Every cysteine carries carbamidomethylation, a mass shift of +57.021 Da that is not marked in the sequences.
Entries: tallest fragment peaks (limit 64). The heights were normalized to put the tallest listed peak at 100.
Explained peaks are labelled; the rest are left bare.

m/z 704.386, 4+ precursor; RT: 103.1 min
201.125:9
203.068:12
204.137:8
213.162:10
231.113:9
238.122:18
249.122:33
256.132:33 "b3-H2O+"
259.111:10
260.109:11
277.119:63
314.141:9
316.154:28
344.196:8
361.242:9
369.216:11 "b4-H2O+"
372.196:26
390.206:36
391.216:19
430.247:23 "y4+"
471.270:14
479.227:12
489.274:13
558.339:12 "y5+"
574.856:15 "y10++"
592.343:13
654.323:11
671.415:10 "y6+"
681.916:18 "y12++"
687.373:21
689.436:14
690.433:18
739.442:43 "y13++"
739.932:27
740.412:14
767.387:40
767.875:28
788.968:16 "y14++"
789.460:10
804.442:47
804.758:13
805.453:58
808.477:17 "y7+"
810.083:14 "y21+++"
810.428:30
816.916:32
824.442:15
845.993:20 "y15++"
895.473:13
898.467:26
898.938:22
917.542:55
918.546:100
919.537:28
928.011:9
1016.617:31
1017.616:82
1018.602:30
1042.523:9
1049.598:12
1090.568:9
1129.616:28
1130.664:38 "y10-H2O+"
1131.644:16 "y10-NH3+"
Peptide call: ATTLPTDFNYNVDTLVQLHLKPGTR (confidence 90%)
Modifications: none | Molecular formula: C126H200N34O39 | Monoisotopic mass: 2813.4712 Da | Explained intensity: 19% | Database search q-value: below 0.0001 | Source protein: Condensin complex subunit 2 (NCAPH, Q15003) | Position in protein: 505-529 | Precursor neutral mass: 2813.515 Da | Residues whose order the peaks leave open: A1-L4, P5-Y10, T14-L15, V16-L18, P22-R25

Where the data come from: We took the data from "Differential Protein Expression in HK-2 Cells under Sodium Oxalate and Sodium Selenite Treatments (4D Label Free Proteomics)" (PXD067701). organism=Homo sapiens. Recorded for this sample: strain: HK-2; material: cells. Protease for the digest: trypsin. Fragment spectra were generated by HCD and measured on Q Exactive.